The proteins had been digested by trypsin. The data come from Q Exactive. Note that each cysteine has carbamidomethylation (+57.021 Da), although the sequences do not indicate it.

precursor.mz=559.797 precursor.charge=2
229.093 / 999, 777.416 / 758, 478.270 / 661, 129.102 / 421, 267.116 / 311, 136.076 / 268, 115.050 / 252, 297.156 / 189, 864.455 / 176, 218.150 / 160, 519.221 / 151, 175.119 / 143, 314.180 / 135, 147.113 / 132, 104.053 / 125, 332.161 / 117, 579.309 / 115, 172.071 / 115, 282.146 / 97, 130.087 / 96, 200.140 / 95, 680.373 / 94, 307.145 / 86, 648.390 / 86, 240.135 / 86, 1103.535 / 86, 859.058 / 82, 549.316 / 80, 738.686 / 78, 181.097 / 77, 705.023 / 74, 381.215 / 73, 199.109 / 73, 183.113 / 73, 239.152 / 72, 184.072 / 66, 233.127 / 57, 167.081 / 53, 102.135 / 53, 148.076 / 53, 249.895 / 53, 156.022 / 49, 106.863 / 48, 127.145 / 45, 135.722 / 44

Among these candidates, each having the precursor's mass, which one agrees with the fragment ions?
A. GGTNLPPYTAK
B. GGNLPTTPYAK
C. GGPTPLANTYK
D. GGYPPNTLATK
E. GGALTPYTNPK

B
Matched b and y fragment ions: 4 for A, 9 for B, 2 for C, 2 for D and 2 for E.

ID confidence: confident
Explained peaks: {"147.113": "y1", "218.150": "y2", "381.215": "y3", "478.270": "y4", "579.309": "y5", "680.373": "y6", "777.416": "y7", "115.050": "b2", "229.093": "b3", "129.102": "y1-H2O", "130.087": "y1-NH3", "200.140": "y2-H2O", "172.071": "internal-GN", "181.097": "internal-PT-H2O", "199.109": "internal-PT", "332.161": "internal-PYA", "136.076": "immonium Y"}